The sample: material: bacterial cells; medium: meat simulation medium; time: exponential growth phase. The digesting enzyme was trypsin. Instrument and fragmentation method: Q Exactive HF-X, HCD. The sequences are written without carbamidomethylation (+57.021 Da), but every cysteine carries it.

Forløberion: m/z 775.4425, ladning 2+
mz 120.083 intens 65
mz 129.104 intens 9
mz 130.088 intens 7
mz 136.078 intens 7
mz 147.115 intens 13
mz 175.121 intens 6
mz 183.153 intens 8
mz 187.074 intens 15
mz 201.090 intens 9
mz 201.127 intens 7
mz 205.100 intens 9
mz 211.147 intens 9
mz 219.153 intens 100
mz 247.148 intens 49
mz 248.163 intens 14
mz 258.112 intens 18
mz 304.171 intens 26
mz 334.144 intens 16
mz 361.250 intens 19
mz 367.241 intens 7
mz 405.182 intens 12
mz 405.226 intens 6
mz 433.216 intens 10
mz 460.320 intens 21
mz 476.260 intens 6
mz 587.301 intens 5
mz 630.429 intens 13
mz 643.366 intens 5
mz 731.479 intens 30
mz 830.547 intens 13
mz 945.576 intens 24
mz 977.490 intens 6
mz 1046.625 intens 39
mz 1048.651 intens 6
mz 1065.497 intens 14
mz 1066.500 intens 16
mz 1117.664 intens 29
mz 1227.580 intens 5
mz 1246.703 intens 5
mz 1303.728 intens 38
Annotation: a2+ 219.153, imm F 120.083, b2+ 247.148, y10+ 1046.625, y13+ 1303.728, y7+ 731.479, y11+ 1117.664, b3+ 304.171, y9+ 945.576, y4+ 460.320, y3+ 361.250, int(GEA) 258.112, int(FGE) 334.144, int(GE) 187.074, y2+ 248.163, y8+ 830.547, y6+ 630.429, y1+ 147.115, int(FGEA) 405.182, b4+ 433.216, y1-H2O+ 129.104, int(EA) 201.090, int(FG) 205.100, int(VT) 201.127, y1-NH3+ 130.088, y13-H2O++ 643.366, y12+ 1246.703
Peptide call: VFGEATDVTGIVLTK (confidence 99%)
Precursor error: +19.7 ppm
Share of listed intensity explained: 86%
Backbone bonds with an ion: 12 of 14
Taxon: Brochothrix thermosphacta
Observed mass: 1548.870 Da
Order not fixed by the main ion series: V1-F2, G10-I11